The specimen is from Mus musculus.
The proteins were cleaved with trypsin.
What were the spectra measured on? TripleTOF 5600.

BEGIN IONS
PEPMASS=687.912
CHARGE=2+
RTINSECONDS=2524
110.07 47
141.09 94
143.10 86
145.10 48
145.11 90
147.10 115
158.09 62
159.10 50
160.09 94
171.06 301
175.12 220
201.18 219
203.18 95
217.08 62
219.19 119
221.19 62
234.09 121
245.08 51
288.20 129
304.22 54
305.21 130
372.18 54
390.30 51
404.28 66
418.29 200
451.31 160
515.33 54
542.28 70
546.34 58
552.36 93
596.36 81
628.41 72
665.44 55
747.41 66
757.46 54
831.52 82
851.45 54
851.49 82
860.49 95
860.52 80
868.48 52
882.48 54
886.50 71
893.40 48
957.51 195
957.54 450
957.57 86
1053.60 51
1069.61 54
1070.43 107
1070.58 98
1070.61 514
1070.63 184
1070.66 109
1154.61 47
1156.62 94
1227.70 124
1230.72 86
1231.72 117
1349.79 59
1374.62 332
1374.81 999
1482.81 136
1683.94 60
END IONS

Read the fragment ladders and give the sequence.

Precursor m/z 687.912, charge 2+, neutral mass 1373.809 Da.

y series, read from the C-terminus, beginning at water plus a proton (19.018):
y1 175.12: +156.10 = R
y 515.33: +340.21 = an unresolved gap
y 628.41: +113.08 = L/I
y 757.46: +129.05 = E
y 886.50: +129.04 = E
y 957.54: +71.04 = A
The gap from the last y ion to the whole peptide (MH+) is 417.28, which corresponds to L/I with the terminal +304.21

b series | from N-terminus | start H+ (1.007):
b1 418.29: +417.28 = L/I with the terminal +304.21
b 747.41: +329.12 = an unresolved gap
b 860.49: +113.08 = L/I

Reading, N- to C-terminus: (+304.21)-LAEEL<gap 340.21>R (unresolved stretches are given as masses). Each L may be isoleucine.

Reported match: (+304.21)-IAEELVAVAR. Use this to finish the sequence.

- VAVA: calculated 340.211, observed 340.21
Total: 1373.819 Da calculated, 1373.809 Da from the precursor.

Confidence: 99%
Ion assignments: 175.12: y1 | 515.33: y5 | 628.41: y6 | 757.46: y7 | 886.50: y8 | 957.54: y9 | 418.29: b1 | 747.41: b4 | 860.49: b5 | 868.48: y8-H2O | 390.30: a1 | 1374.81: p | 305.21: tag ion